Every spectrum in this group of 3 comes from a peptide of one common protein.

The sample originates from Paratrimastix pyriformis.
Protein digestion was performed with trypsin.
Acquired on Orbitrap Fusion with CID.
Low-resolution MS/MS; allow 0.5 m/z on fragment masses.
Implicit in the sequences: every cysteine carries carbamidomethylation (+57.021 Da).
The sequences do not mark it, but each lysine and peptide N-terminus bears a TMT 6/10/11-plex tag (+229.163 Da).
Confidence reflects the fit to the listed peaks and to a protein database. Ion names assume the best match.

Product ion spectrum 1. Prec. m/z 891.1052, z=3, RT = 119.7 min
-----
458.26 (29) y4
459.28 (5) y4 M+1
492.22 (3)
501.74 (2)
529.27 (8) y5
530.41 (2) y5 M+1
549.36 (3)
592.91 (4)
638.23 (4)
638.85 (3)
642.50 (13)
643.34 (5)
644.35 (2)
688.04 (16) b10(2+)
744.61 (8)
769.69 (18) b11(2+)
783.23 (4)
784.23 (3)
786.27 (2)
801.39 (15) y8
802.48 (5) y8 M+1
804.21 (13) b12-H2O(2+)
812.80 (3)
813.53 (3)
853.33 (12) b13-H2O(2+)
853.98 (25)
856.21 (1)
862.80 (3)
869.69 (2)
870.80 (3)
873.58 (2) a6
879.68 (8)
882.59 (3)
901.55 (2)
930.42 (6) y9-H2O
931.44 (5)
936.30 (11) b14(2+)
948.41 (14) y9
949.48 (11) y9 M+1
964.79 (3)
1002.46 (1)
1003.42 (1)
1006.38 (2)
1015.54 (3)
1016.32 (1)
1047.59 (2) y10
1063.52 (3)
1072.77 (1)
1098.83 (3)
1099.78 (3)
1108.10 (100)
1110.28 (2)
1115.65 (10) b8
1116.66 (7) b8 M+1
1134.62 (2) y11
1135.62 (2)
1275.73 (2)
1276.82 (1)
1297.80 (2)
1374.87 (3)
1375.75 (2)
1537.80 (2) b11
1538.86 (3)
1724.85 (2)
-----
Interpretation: VNNTQDTICVYSVFGTNAPADR (confident, 99%)

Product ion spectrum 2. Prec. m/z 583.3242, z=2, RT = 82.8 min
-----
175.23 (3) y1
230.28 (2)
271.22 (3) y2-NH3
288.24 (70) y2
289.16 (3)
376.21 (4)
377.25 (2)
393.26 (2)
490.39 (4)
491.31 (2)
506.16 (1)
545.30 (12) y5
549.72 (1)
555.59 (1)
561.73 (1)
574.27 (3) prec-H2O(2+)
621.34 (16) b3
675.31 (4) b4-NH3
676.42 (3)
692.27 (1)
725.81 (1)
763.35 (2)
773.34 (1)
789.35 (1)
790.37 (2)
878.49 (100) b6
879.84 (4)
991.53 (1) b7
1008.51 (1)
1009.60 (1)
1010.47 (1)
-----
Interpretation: YLDAADIR (confident, 99%)

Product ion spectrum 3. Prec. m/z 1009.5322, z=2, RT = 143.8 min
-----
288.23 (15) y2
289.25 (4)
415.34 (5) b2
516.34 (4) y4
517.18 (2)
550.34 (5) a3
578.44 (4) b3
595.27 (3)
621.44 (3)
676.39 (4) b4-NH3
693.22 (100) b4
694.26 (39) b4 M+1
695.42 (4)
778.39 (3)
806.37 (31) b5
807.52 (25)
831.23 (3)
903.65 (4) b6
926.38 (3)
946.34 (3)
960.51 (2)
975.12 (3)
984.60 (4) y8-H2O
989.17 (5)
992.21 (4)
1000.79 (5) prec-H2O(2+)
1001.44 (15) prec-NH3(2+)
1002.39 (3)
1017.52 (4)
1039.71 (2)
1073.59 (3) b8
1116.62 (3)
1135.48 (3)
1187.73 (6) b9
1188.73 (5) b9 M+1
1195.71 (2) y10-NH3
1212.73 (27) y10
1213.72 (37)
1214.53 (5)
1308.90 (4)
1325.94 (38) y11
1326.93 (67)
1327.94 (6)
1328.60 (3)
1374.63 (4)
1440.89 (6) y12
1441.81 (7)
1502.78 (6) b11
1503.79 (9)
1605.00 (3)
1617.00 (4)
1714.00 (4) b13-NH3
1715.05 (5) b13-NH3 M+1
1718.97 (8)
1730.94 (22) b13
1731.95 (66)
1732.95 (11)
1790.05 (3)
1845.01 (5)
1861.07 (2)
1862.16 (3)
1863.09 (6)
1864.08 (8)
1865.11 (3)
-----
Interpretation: ANYDLPLGNWELDIR (confident, 99%)

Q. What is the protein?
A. YbjN domain-containing protein (PAPYR_4560, A0ABQ8UL12).

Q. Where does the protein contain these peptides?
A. YLDAADIR (16-23), VNNTQDTICVYSVFGTNAPADR (48-69), ANYDLPLGNWELDIR (80-94).

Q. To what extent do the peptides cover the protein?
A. Of the 167 residues in the protein, the peptides cover 45, or 27%.